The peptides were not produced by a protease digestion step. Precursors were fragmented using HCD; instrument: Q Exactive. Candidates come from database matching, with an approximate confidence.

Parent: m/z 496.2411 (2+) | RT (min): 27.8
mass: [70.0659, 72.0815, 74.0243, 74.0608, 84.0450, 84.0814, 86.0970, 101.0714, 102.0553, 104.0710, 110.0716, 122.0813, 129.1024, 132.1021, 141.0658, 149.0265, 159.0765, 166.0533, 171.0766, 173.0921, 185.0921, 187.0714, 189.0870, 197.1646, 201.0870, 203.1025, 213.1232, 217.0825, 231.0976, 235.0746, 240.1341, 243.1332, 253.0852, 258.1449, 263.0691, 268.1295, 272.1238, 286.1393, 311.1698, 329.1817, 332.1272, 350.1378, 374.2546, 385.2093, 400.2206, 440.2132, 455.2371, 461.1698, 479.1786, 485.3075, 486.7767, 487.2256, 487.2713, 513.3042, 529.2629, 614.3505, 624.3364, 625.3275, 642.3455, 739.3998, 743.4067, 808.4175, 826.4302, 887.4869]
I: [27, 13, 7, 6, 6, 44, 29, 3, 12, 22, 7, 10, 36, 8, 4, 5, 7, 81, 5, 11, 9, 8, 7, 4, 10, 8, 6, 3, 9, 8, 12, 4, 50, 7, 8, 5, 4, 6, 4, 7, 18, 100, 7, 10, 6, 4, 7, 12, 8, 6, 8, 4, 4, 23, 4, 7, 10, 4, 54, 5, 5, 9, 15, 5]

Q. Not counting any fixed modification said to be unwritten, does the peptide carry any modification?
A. Yes (oxidation on M9).

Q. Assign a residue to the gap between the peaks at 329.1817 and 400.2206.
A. Gap: 71.0389 | Match: alanine (A) | Residue mass: 71.0371

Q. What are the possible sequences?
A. KEAALEPSM[Oxidation]
Probability: 0.99

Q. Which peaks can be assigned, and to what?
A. 70.0659 is imm P, 84.0450 is imm E-H2O, 84.0814 is imm K-NH3, 86.0970 is imm L/I, 102.0553 is imm E, 166.0533 is y1, 173.0921 is int EA-CO, 185.0921 is int PS, 189.0870 is y2-CH4SO, 201.0870 is int EA, 235.0746 is y2-H2O, 240.1341 is b2-H2O, 243.1332 is int LE, 253.0852 is y2, 258.1449 is b2, 272.1238 is int EAA, 286.1393 is y3-CH4SO, 311.1698 is b3-H2O, 329.1817 is b3, 332.1272 is y3-H2O, 350.1378 is y3, 385.2093 is int EAAL, 400.2206 is b4, 461.1698 is y4-H2O, 479.1786 is y4, 485.3075 is a5, 513.3042 is b5, 614.3505 is a6, 624.3364 is b6-H2O, 642.3455 is b6, 739.3998 is b7, 808.4175 is b8-H2O, 826.4302 is b8